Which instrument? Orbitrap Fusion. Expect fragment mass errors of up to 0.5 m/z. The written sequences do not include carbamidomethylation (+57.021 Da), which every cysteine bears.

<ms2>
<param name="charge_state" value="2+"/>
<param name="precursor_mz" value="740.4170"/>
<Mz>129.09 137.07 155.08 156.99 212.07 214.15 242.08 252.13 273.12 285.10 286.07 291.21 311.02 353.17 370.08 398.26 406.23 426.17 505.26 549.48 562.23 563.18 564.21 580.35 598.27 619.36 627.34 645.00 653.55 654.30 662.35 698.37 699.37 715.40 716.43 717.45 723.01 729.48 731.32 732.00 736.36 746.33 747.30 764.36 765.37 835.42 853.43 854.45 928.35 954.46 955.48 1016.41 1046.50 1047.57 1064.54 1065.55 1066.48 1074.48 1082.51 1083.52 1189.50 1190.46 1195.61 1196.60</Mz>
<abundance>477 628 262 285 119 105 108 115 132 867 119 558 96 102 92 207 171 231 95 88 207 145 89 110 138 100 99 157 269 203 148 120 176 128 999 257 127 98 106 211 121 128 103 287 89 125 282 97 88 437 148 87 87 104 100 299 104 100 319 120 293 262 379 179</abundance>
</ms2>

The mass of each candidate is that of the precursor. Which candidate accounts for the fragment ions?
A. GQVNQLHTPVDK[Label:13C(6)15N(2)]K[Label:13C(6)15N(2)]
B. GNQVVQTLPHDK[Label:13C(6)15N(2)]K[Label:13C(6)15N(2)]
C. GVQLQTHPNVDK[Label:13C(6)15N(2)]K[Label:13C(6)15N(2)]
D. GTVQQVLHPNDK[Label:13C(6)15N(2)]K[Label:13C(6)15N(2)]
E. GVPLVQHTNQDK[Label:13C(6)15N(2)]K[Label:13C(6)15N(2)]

C

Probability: 99%
Peak identities: a2 = 129.09, y1-18 = 137.07, y1 = 155.08, b2 = 156.99, y2-18 = 273.12, b3 = 285.10, y2 = 291.21, b4 = 398.26, y3 = 406.23, y4 = 505.26, y10^2+ = 598.27, y5 = 619.36, b6 = 627.34, y11^2+ = 662.35, y6-18 = 698.37, y6-17 = 699.37, y6 = 716.43, y6 iso1 = 717.45, prec-18^2+ = 731.32, a7 = 736.36, b7-18 = 746.33, b7 = 764.36, b7 iso1 = 765.37, y7-18 = 835.42, y7 = 853.43, y7 iso1 = 854.45, y8 = 954.46, y8 iso1 = 955.48, a10 = 1046.50, y9-18 = 1064.54, y9-17 = 1065.55, y9-17 iso1 = 1066.48, b10 = 1074.48, y9 = 1082.51, y9 iso1 = 1083.52, b11 = 1189.50, b11 iso1 = 1190.46, y10 = 1195.61, y10 iso1 = 1196.60